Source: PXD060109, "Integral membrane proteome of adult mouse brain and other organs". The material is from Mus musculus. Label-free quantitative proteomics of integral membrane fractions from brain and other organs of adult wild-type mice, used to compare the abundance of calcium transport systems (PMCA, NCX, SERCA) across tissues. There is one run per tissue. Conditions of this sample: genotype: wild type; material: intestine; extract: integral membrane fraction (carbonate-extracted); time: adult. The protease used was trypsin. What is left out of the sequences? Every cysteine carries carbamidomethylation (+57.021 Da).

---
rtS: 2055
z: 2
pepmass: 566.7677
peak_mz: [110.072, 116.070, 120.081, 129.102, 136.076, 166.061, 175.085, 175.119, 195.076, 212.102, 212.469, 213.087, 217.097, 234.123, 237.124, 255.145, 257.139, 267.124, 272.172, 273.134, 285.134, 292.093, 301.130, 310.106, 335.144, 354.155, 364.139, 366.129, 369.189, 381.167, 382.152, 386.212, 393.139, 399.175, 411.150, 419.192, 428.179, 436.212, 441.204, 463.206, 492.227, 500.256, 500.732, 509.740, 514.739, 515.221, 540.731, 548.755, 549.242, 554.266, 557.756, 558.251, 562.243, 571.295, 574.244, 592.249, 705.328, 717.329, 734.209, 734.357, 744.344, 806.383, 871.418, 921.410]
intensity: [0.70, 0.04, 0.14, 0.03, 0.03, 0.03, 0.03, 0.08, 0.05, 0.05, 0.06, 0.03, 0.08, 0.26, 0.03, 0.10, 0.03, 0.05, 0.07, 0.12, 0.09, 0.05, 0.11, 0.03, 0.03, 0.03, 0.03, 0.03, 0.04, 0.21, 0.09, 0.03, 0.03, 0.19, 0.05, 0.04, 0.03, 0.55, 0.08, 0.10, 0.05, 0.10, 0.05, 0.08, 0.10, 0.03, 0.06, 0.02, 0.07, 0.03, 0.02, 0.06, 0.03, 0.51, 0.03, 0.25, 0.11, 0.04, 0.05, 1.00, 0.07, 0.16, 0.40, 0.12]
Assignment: NFHYANNPR
Probability correct: 99%
Modifications: none; Precursor error: -0.1 ppm; Share of listed intensity explained: 71%; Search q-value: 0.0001; Source protein: Ectonucleotide pyrophosphatase/phosphodiesterase family member 7 (Enpp7, Q3TIW9); Precursor neutral mass: 1131.521 Da
Fragment matches:
110.072 → immonium H
120.081 → immonium F
136.076 → immonium Y
175.119 → y1+
212.102 → int NP
234.123 → a2+
255.145 → y2-NH3+
257.139 → int FH-CO
272.172 → y2+
273.134 → int HY-CO
285.134 → int FH
301.130 → int HY
369.189 → y3-NH3+
381.167 → b3-H2O+
382.152 → b3-NH3+
386.212 → y3+
399.175 → b3+
436.212 → y7++
500.256 → y4+
509.740 → y8++
554.266 → y5-NH3+
557.756 → precursor-H2O++
558.251 → precursor-NH3++
562.243 → b4+
571.295 → y5+
717.329 → y6-NH3+
734.357 → y6+
871.418 → y7+